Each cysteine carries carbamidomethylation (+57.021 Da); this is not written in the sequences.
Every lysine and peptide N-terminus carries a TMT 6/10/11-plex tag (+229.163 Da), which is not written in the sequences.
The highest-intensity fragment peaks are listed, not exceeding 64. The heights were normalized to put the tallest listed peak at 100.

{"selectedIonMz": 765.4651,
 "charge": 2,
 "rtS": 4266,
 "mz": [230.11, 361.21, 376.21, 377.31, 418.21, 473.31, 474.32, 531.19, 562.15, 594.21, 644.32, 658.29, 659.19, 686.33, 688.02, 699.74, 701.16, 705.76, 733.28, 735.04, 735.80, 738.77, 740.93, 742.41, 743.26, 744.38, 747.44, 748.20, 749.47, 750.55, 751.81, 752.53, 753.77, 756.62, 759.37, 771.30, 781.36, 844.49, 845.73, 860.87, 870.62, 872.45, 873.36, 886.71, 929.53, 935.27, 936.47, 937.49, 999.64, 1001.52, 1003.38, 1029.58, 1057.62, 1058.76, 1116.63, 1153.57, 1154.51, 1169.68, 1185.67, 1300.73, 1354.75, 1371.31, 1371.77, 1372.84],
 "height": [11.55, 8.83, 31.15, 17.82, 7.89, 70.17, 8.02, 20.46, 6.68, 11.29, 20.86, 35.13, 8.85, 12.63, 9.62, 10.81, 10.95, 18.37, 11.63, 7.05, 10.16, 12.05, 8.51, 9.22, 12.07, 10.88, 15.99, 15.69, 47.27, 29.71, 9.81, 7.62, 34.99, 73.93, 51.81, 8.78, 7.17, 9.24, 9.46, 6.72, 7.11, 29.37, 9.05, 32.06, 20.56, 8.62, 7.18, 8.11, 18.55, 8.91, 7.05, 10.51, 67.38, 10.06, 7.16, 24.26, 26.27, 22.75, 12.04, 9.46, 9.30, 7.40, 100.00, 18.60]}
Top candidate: MGLLDIGQPK (near certain)
Elemental formula: C63[13C]8H122N14[15N]2O18S
Calculated monoisotopic mass: 1528.9053 Da
Error: +6.8 ppm
Share of listed intensity explained: 50%
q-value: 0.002
Source protein: NADPH-dependent curcumin reductase (curA, P76113)
Location: 139-148
Residues whose order the peaks leave open: none
Identified fragments: y1+ +K (376.21); y2+ +P (473.31); y4+ +GQ (658.29); y5+ +I (771.30); y6+ +D (886.71); y7+ +L (999.64); y9+ +GL (1169.68); b1+ +M (361.21); b2+ +G (418.21); b3+ +L (531.19); b4+ +L (644.32); b5+ +D (759.37); b6+ +I (872.45); b7+ +G (929.53); b8+ +Q (1057.62); b9+ +P (1154.51); a6+ (844.49); a8+ (1029.58); precursor-H2O++ (756.62); y2+ isotope (474.32); y4+ isotope (659.19); b6+ isotope (873.36); b8+ isotope (1058.76)

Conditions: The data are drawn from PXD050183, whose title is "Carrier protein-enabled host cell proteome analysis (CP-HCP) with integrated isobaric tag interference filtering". Organism(s): Escherichia coli. Recorded for this sample: strain: DH5-alpha; material: cell lysate digest; medium: LB broth. The digest was prepared with trypsin. Acquisition: CID on Orbitrap Fusion. The fragment scans are low resolution (about ±0.5 m/z).